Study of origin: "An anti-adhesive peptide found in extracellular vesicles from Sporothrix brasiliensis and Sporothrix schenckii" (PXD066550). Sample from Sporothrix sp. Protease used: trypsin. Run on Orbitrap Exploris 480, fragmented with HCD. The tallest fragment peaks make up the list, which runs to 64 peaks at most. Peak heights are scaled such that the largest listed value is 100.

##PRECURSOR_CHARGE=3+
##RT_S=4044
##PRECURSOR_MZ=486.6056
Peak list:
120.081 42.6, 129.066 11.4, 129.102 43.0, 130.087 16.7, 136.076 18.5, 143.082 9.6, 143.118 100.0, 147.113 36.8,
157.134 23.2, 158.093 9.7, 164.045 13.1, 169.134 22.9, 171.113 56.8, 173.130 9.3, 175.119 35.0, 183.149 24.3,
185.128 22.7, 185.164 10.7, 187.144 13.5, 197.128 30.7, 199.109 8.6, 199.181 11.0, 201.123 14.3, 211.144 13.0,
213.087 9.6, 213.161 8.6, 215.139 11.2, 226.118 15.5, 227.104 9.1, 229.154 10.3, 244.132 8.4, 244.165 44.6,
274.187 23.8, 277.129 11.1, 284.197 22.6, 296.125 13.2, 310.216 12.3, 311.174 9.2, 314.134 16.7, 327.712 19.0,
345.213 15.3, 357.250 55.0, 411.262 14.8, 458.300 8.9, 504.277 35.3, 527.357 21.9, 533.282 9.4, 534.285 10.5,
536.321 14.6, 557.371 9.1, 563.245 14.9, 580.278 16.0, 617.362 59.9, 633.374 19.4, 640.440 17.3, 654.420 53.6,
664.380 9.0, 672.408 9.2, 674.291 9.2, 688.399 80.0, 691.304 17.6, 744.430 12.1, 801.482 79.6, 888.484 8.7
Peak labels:
147.113: y1
244.165: y2
345.213: y3
458.300: y4
557.371: y5
654.420: y6
327.712: y6++
244.132: b2
563.245: b5
691.304: b6
129.102: y1-H2O
130.087: y1-NH3
226.118: b2-H2O
227.104: b2-NH3
411.262: internal-PVLT
120.081: immonium F
Proposed peptides:
* DKGFDQLPVLTPK (99%)
PTMs: none; Chemical formula: C67H108N16O20; Error: +1.6 ppm; Residues whose order the peaks leave open: D1-K2, G3-D5